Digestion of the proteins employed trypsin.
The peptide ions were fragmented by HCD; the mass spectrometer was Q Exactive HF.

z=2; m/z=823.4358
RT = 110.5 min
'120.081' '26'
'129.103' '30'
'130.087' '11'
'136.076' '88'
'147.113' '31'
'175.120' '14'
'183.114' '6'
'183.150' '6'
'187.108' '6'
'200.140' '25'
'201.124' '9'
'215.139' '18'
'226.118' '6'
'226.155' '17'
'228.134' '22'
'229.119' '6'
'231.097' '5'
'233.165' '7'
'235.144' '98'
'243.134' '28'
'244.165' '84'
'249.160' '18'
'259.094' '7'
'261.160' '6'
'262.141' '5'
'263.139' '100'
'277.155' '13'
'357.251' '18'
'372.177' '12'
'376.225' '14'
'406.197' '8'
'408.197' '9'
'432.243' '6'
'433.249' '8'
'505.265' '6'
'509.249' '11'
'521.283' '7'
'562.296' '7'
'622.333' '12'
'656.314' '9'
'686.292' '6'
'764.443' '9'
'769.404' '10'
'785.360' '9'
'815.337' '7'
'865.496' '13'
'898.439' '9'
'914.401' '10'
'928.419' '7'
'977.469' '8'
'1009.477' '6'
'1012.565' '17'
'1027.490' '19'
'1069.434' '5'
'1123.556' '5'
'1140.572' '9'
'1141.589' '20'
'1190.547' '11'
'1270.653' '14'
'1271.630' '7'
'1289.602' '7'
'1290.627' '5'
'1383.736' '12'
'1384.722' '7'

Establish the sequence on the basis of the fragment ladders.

The precursor ion at m/z 823.4358 carries charge 2+, so its neutral mass is 1644.857 Da.

From a start of water plus a proton (19.018), the y ions read from the C-terminal end:
y1 147.113: +128.095 = K
y2 244.165: +97.052 = P
y3 357.251: +113.086 = L/I
y? 764.443: +407.192 = a gap, left open
y? 865.496: +101.053 = T
y? 1012.565: +147.069 = F
y? 1141.589: +129.024 = E
Intact peptide (MH+) less the final y ion: 504.28 = a gap, left open

b series, N-terminal end first, starting from the mass of a proton (1.007):
b2 263.139: +262.132 = a gap (could be V + Y, in either order)
b3 376.225: +113.086 = L/I
b4 505.265: +129.040 = E
b? 1190.547: +685.282 = a gap, left open
b? 1289.602: +99.055 = V
Delta mass, final b ion to full peptide (MH+ minus water): 338.25 = a gap, left open

b 1190.547 plus y 764.443 differs from the neutral mass plus two protons by 308.12 = a gap, left open

These singly charged ions give only part of the sequence: [gap 262.132]LEEFT[gap 308.12]VLPK. Read L as L or I.

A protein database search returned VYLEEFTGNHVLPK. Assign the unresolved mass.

262.132 = VY (calculated 262.132)
308.12 = GNH (calculated 308.123)
The whole peptide comes to 1644.851 Da, against 1644.857 measured.

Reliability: 0.99
Assigned peaks: 147.113 [y1+]; 244.165 [y2+]; 357.251 [y3+]; 764.443 [y7+]; 865.496 [y8+]; 433.249 [y8++]; 1012.565 [y9+]; 1141.589 [y10+]; 1270.653 [y11+]; 1383.736 [y12+]; 263.139 [b2+]; 376.225 [b3+]; 505.265 [b4+]; 1190.547 [b10+]; 1289.602 [b11+]; 129.103 [y1-H2O+]; 130.087 [y1-NH3+]; 226.155 [y2-H2O+]; 562.296 [y10-H2O++]; 235.144 [a2+]; 215.139 [int LE-CO]; 231.097 [int EE-CO]; 243.134 [int LE]; 249.160 [int YL-CO]; 259.094 [int EE]; 277.155 [int YL]; 372.177 [int LEE]; 406.197 [int YLE]; 408.197 [int GNHV]; 120.081 [imm(F)]; 136.076 [imm(Y)]